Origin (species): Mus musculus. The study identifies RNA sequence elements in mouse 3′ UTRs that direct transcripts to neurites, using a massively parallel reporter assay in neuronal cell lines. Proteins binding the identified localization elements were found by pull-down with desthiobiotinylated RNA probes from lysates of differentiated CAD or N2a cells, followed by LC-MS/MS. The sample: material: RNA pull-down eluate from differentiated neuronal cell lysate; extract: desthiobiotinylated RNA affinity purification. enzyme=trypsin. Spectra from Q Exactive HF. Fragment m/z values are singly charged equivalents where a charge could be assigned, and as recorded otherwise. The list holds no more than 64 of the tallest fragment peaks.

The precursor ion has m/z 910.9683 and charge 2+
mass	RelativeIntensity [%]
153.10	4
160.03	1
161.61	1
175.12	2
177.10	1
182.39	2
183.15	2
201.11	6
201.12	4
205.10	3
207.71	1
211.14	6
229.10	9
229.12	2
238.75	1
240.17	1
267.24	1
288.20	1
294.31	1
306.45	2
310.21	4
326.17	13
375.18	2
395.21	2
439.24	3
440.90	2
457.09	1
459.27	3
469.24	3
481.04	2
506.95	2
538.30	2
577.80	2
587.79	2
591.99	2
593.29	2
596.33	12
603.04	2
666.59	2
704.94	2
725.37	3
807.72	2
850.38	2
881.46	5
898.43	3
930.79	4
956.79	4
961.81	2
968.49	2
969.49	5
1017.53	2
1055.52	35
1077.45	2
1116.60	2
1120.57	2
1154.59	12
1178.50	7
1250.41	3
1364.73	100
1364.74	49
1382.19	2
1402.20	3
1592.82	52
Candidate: DIPMPLVSSGVEHGNLR (99%)
Formula: C78H129N23O25S
Error: -1.7 ppm
Matched intensity: 67%
Protein match: Elongator complex protein 3 (Elp3, Q9CZX0)
Position in protein: 368-384
Species: Mus musculus
Stretches of unproven order: D1-I2, P5-L6, G10-V11, G14-N15
Matched peaks: 175.12 y1, 183.15 int IP-CO, 201.11 int PM-CO, 201.12 a2, 211.14 int IP, 229.10 int PM, 229.12 b2, 288.20 y2, 310.21 int PLV, 326.17 b3, 439.24 int IPMP, 459.27 y4, 538.30 int PMPLV, 577.80 y11(2+), 596.33 y5, 725.37 y6, 881.46 y8, 968.49 y9, 1055.52 y10, 1154.59 y11, 1364.73 y13, 1592.82 y15